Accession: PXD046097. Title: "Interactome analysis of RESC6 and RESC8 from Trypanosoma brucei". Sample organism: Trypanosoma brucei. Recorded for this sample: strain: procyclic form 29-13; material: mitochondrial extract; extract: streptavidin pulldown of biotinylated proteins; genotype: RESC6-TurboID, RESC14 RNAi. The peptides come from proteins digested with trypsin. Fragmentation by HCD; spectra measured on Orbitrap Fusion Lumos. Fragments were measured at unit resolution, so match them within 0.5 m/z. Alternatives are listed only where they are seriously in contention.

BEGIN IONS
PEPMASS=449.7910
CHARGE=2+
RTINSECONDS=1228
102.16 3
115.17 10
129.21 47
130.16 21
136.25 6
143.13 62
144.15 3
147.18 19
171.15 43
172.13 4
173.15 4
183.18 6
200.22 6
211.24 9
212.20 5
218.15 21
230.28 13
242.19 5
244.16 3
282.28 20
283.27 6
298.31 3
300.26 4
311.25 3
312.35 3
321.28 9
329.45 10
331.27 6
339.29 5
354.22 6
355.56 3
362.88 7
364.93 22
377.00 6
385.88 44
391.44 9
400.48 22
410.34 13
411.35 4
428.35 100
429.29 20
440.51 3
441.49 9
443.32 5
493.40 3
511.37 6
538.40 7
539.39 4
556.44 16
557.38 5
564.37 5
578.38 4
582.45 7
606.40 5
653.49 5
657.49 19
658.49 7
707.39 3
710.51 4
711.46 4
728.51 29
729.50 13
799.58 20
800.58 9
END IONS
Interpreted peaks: 147.18 is y1 +K | 218.15 is y2 +A | 331.27 is y3 +L | 428.35 is y4 +P | 556.44 is y5 +K | 657.49 is y6 +T | 329.45 is y6²⁺ | 728.51 is y7 +A | 364.93 is y7²⁺ | 799.58 is y8 +A | 400.48 is y8²⁺ | 171.15 is b2 +VA | 242.19 is b3 +A | 129.21 is y1-H2O | 200.22 is y2-H2O | 410.34 is y4-H2O | 538.40 is y5-H2O | 710.51 is y7-H2O | 391.44 is y8-H2O²⁺ | 143.13 is a2 | 443.32 is a5 | 653.49 is a7 | 429.29 is y4 isotope | 557.38 is y5 isotope | 658.49 is y6 isotope | 729.50 is y7 isotope | 800.58 is y8 isotope
Proposed sequence: VAATKPLAK
Confidence: 99%
Next best: none
Calculated monoisotopic mass: 897.5648 Da; Error: +3.0 ppm; Matched intensity: 67%; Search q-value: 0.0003; From protein: Histone H1 (H1G76, Q9NFJ4); Location: 56-64; Measured neutral mass: 897.567 Da